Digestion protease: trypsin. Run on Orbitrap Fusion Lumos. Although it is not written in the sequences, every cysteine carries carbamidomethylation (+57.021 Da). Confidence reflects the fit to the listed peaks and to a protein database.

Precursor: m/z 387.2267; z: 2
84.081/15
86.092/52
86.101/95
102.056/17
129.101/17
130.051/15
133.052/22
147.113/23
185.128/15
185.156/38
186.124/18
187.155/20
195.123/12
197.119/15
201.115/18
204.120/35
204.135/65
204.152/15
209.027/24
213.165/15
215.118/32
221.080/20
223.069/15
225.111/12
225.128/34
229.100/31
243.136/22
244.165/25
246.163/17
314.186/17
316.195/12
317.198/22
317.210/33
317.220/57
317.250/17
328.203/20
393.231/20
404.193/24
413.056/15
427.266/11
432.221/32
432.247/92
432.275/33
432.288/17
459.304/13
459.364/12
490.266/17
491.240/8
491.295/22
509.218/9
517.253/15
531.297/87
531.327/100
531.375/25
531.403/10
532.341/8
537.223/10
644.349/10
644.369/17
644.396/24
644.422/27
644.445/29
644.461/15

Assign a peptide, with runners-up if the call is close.
1. (ac)-SLVDLGK (99%)

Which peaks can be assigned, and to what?
ion	m/z
immonium K-NH3	84.081
a1	102.056
y1-H2O	129.101
b1	130.051
y1	147.113
y2-H2O	186.124
y2	204.135
b2-H2O	225.128
b2	243.136
y6-NH3²⁺	314.186
y3	317.220
y4	432.247
y6	644.396

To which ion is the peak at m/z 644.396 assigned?
The peak at m/z 644.396 is the ion y6, which here means the last 6 residues (LVDLGK), charge 1+.

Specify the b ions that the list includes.
b1 and b2.

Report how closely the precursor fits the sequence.
theoretical_mz=387.2238; error=+7.5 ppm.

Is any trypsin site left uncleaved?
No missed sites.